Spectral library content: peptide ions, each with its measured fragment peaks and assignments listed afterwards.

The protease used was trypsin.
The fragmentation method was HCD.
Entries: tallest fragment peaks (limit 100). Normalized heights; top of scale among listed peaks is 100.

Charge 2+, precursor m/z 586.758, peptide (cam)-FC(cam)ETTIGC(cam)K
84.045 9 Imm-E-H2O
84.081 21 Imm-K-NH3
86.097 36 Imm-L/I
87.056 4
91.680 2
98.097 2
101.071 11
102.055 6 Imm-E
110.071 8
119.082 3
120.081 24 Imm-F
127.086 3
129.102 45 y1-H2O+
130.065 2
130.086 12 y1-NH3+
132.081 20
133.043 11 Imm-C(cam)
136.075 12
141.102 8
143.118 10 IG-CO internal
145.043 3
147.112 16 y1+
155.081 3
159.091 4
159.112 2
167.092 2
169.097 4
169.133 3
170.060 3
171.113 4 IG internal
173.128 2
175.119 6
177.102 100 a1+
183.113 2
185.165 13
186.123 4
187.143 3 TI-CO internal
193.097 3
197.129 4 TI-H2O internal
199.071 2
199.107 2
200.139 3
201.123 2
204.133 5
213.159 4
214.155 2
215.139 2 TI internal
218.059 2 GC(cam) internal
222.123 24
226.118 2
228.134 3
229.096 2
237.123 2
238.118 2
242.149 2
242.185 3
244.165 3
261.155 6
262.085 2 C(cam)E-CO internal
272.172 6
274.119 4
275.171 3
283.143 2
290.079 3 C(cam)E internal
292.109 4
301.141 9
302.133 2
307.143 8 y2+
309.204 3
310.179 2
314.134 2
320.107 3
337.131 6 a2+
339.140 2
339.212 3
358.138 2
360.223 2
364.163 22 y3+
365.126 5 b2+
382.207 2
446.742 2
455.772 4
461.771 15
474.164 3
477.248 9 y4+
482.296 2
494.169 2 b3+
502.298 2
511.306 4
578.296 7 y5+
636.367 3
660.241 2
679.344 11 y6+
790.372 4 y7-H2O+
808.384 18 y7+
874.424 2
910.537 3
926.443 2
968.417 13 y8+
980.404 2
Conf.: fairly high

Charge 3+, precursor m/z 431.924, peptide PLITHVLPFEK
90.092 7
95.085 9
97.065 19
98.984 94
99.044 9
101.060 9
102.055 33 Imm-E
102.067 21
109.064 7
109.101 7
110.071 100 Imm-H
111.080 7
111.117 8
113.060 11
115.075 11
115.086 8
119.049 7
120.080 69 Imm-F
123.080 15
123.116 7
124.080 13
125.096 6
126.091 17
129.102 74 y1-H2O+
130.086 46 y1-NH3+
131.070 6
133.085 95
136.075 70
137.095 7
139.075 7
143.117 83
144.101 12
147.112 52 y1+
153.090 8
156.052 7
159.091 12
166.085 6
167.092 14
169.085 12
171.112 16
172.096 13
175.119 12
177.112 28
178.052 58
183.149 60 a2+
184.132 9
185.164 10
187.144 7
188.070 9
193.096 13
199.180 23
207.111 9
208.952 26
210.949 22
211.143 31 b2+
215.138 6
217.133 30
227.175 10
237.131 8
239.112 19
240.134 10
245.128 23
251.149 6
258.144 27 y2-H2O+
267.672 38
276.154 27 y2+
281.669 40 b5++
286.137 7
294.181 13
296.220 23
314.231 58
317.206 10
324.225 8 b3+
331.202 19 b6++
338.179 13 THV internal
344.974 14
352.196 9 ITH internal
360.236 100
374.168 20 PFE internal
386.288 12
387.747 9 b7++
407.266 11 b4-H2O+
415.251 9
423.223 16 y3+
425.277 7 b4+
435.244 20 y7++
451.264 16 ITHV internal
485.768 17 y8++
520.273 70 y4+
534.338 12 a5+
542.310 7 y9++
544.326 8 b5-H2O+
562.332 39 b5+
593.329 12
598.850 6 y10++
633.356 23 y5+
661.400 12 b6+
692.395 18
732.425 15 y6+
774.480 8 b7+
Conf.: high

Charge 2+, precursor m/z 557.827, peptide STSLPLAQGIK
83.060 3
84.044 17 Imm-Q-NH3
84.081 31 Imm-K-NH3
86.096 100 Imm-L/I
87.055 10
88.075 11
98.060 17
98.096 4
101.071 13 Imm-Q
102.055 9
110.071 11
113.070 3
115.086 9
116.070 41
120.080 43
126.091 5
129.065 3
129.102 39 y1-H2O+
130.086 14 y1-NH3+
131.081 5
132.102 4
136.075 33
141.102 19
143.081 54
143.117 45
147.112 16 y1+
148.075 5
152.070 3
153.065 4
155.117 12
157.133 4
158.092 4
159.076 5
161.092 34 a2+
165.054 7
166.085 5
167.093 3
169.097 15
169.133 5
171.076 41 b2-H2O+
171.112 10
173.128 31
174.054 4
175.118 11
177.101 4
182.080 9
183.112 6
183.149 14
186.123 25
187.108 3
187.142 4
189.086 33 b2+
193.096 23
197.128 3
199.107 7
199.180 6
200.101 3
200.139 5
201.123 13
211.143 9
212.102 6
213.086 8
214.082 4
214.117 7
223.107 4
228.133 5
230.113 7
235.143 8
240.097 87
240.131 3
258.107 89 b3-H2O+
258.144 3
261.157 3
263.138 5
276.117 9 b3+
280.164 4
282.180 7 PLA internal
286.138 4
299.171 5 QGI internal
306.180 7
313.186 5 LAQ internal
317.217 7 y3+
325.186 7
343.196 10
353.180 5
361.207 3
363.727 28 y7++
371.191 8 b4-H2O+
379.195 3
410.241 5 PLAQ internal
428.251 4 y4-NH3+
445.278 4 y4+
467.259 4 PLAQG internal
516.312 17 y5+
552.354 4
580.342 4 PLAQGI internal
618.357 5
629.395 8 y6+
726.448 43 y7+
926.559 4 y9+
Conf.: high